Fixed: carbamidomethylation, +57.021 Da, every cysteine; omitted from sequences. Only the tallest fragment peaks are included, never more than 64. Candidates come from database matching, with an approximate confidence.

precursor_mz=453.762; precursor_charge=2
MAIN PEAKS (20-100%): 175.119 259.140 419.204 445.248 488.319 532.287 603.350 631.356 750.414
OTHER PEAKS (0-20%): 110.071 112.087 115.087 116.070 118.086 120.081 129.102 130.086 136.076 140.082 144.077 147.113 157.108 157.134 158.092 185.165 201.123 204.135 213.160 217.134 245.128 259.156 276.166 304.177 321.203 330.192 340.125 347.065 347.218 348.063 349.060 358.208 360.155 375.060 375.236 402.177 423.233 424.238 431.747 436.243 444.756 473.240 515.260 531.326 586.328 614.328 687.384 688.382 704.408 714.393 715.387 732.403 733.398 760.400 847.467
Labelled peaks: 112.087 = R-NH3 immonium, 120.081 = F immonium, 157.108 = y1-H2O, 158.092 = y1-NH3, 175.119 = y1, 185.165 = int IV-CO, 201.123 = int VT, 213.160 = int IV, 259.140 = y2-NH3, 276.166 = y2, 304.177 = b2, 358.208 = y3-NH3, 375.236 = y3, 402.177 = b3-NH3, 419.204 = b3, 444.756 = prec-H2O 2+, 445.248 = prec-NH3 2+, 488.319 = y4, 515.260 = b4-NH3, 532.287 = b4, 603.350 = y5, 614.328 = b5-NH3, 631.356 = b5, 704.408 = a6, 714.393 = b6-H2O, 732.403 = b6, 750.414 = y6
Best candidate: RFDIVTR (99%)
Modified residues: none
Theoretical neutral mass: 905.5083 Da
Share of listed intensity explained: 68%
Cleavages seen: 6 of 6
Source protein: cysteine desulfurase (GQ588_12655, A0A857DLF7)
Organism: Dehalobacter restrictus
Precursor neutral mass: 905.509 Da
Order taken from the database: none

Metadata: The biological material was derived from Dehalobacter restrictus. The protease here was trypsin. Instrument: Orbitrap Exploris 480, HCD.